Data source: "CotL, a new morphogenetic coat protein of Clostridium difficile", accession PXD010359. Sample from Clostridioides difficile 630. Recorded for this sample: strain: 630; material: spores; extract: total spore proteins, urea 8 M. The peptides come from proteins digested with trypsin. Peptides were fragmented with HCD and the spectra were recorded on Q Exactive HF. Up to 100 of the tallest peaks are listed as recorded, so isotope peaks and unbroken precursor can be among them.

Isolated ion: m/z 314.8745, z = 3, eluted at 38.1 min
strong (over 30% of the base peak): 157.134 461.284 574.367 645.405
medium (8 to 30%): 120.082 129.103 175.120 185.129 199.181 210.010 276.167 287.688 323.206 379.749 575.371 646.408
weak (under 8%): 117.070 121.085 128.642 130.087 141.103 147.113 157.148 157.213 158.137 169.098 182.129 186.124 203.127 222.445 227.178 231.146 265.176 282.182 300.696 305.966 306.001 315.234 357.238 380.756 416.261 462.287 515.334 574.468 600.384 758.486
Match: ALLALK[Carbamidomethyl]TR
Confidence: 90%
Modified residues: carbamidomethylation on K6 | Error: -0.6 ppm | Explained intensity: 80% | Cleavages seen: 6 of 7 | Organism: Clostridioides difficile | Measured neutral mass: 941.602 Da | Order taken from the database: A1-L2
Fragment annotation: 157.134 = a2, 645.405 = y5, 574.367 = y4, 461.284 = y3, 185.129 = b2, 646.408 = y5 M+1, 323.206 = y5++, 276.167 = y2, 199.181 = int LL-CO, 575.371 = y4 M+1, 379.749 = y6++, 287.688 = y4++, 175.120 = y1, 462.287 = y3 M+1, 158.137 = a2 M+1, 758.486 = y6, 231.146 = y3++, 227.178 = int LL